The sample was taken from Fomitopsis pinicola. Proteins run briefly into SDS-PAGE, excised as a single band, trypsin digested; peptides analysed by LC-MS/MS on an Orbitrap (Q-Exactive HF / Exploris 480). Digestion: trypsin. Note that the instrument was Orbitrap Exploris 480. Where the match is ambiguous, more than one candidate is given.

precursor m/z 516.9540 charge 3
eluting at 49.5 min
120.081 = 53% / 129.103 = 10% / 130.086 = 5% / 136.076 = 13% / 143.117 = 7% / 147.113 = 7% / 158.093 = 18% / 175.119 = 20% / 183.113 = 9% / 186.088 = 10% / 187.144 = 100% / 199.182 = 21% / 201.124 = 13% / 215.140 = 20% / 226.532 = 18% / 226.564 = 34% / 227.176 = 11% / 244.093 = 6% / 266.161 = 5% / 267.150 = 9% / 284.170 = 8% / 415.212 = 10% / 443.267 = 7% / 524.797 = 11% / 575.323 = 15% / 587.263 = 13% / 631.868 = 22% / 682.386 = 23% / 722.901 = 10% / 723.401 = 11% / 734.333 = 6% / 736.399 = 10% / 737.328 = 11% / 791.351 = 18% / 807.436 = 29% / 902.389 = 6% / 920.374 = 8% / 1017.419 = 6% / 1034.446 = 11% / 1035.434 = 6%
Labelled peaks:
175.119: y(1)
443.267: y(8)²⁺
524.797: y(9)²⁺
575.323: y(10)²⁺
631.868: y(11)²⁺
682.386: y(12)²⁺
186.088: b(2)
158.093: a(2)
136.076: imm(Y)
Assignment: NATLTYLAAGRLER (confidence 0.90)
Monoisotopic mass: 1547.8420 Da
Precursor mass error: -1.2 ppm
Bond coverage: 6 of 13
Residues the ladder does not order: N1-A2, L7-E13
Probably co-isolated: TLADINEGFGDMHK (3+), giving y(1) 147.113, b(2) 215.140, y(2) 284.170, y(3) 415.212, y(5) 587.263, y(6) 734.333, y(7) 791.351